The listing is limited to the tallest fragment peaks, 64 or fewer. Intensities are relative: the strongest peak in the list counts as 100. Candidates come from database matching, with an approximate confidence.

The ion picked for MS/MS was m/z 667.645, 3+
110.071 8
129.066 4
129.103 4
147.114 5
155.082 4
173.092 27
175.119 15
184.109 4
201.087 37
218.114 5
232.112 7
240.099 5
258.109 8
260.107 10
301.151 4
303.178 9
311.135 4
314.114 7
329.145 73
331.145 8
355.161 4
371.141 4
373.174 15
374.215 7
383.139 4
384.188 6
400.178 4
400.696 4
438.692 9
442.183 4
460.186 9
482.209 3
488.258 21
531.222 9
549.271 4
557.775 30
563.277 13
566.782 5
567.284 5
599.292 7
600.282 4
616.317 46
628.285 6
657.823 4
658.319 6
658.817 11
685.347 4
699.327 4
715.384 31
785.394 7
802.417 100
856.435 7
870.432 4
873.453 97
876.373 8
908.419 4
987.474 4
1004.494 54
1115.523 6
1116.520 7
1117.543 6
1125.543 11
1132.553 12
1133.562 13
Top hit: GQHEVHGMPSANAHNTWK (0.90)
Modified residues: none; Molecular formula: C85H125N29O26S; Theoretical neutral mass: 1999.9071 Da; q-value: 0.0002; Measured neutral mass: 1999.913 Da
Interpreted peaks: 147.114 y1, 685.347 y5, 870.432 y7, 1125.543 y10, 563.277 y10(2+), 908.419 y16(2+), 373.174 b7(2+), 876.373 b8, 438.692 b8(2+), 129.103 y1-18, 110.071 Imm-H

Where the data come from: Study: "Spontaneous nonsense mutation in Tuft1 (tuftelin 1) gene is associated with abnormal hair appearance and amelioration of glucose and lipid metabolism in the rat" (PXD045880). Material from Rattus norvegicus was analysed. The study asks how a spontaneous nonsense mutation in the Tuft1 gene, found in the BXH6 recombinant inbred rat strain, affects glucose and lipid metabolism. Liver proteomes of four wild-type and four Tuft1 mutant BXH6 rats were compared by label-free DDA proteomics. Sample conditions: strain: BXH6 recombinant inbred; material: liver; genotype: wild type. Digestion: trypsin. Recorded with HCD fragmentation (instrument: Orbitrap Exploris 480).